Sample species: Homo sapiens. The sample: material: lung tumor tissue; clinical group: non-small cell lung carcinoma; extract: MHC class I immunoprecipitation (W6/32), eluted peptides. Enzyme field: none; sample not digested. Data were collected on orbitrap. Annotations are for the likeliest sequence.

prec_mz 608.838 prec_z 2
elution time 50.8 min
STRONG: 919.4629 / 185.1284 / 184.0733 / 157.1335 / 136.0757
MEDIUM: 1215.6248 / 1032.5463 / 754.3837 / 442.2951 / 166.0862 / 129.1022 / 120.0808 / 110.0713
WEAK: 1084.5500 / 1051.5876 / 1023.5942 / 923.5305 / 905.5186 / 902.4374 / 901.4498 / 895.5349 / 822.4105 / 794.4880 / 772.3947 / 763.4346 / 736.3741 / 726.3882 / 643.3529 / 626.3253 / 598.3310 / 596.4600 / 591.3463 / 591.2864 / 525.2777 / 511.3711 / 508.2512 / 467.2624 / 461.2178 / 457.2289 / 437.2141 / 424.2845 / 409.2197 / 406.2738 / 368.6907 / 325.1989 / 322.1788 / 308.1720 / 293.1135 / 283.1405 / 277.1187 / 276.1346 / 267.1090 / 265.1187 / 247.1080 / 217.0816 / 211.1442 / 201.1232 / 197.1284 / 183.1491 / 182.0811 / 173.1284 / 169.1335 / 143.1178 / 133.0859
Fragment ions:
ion	m/z
imm F	120.0808
a2	157.1335
y1	166.0862
int LP-CO	183.1491
b2	185.1284
int LP	211.1442
y2-H2O	276.1346
y2-NH3	277.1187
int PAR	325.1989
int PAREA	525.2777
int PAREAT	626.3253
y7	822.4105
a9	895.5349
y8-H2O	901.4498
y8-NH3	902.4374
b9-H2O	905.5186
y8	919.4629
b9	923.5305
a10	1023.5942
y9	1032.5463
b10	1051.5876
Candidate: ALLPAREATQF (0.99)
Theoretical neutral mass: 1215.6612 Da
Matched intensity: 50%
Cleavages seen: 5 of 10
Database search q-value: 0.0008
Protein: Growth arrest-specific protein 6 (GAS6, Q14393)
Measured neutral mass: 1215.661 Da
Residues the ladder does not order: A1-L2, A5-T9